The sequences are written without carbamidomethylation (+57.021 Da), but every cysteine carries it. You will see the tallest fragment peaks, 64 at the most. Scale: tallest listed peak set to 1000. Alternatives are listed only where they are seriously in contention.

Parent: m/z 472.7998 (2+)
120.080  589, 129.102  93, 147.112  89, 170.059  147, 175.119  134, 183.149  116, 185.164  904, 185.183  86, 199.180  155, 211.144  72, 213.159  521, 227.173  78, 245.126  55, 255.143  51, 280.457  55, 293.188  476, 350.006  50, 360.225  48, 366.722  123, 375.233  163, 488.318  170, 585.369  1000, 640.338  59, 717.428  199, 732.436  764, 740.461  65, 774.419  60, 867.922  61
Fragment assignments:
m/z 120.080: imm F
m/z 175.119: y1
m/z 183.149: internal PI-CO
m/z 185.164: a2
m/z 199.180: internal IL-CO
m/z 211.144: internal PI
m/z 213.159: b2
m/z 227.173: internal IL
m/z 245.126: y2-NH3
m/z 293.188: y5^2+
m/z 360.225: b3
m/z 366.722: y6^2+
m/z 375.233: y3
m/z 488.318: y4
m/z 585.369: y5
m/z 732.436: y6
Peptide call: VIFPILSR
Match probability: 0.99
Mods: none
Theoretical neutral mass: 943.5855 Da
Matched intensity: 84%
Backbone bonds with an ion: 5 of 7
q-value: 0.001
Protein match: Exocyst complex component 4 (sec-8, Q9XWS2)
Species: Caenorhabditis elegans
Precursor neutral mass: 943.585 Da
Order not fixed by the main ion series: V1-I2, L6-S7

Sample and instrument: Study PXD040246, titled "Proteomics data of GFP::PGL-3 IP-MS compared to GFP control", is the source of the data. Material from Caenorhabditis elegans was analysed. Experimental condition: material: embryos; treatment: heat stress (26 °C); extract: GFP-Trap immunoprecipitation. Digested with trypsin. Fragment spectra were generated by HCD and measured on Orbitrap Exploris 480.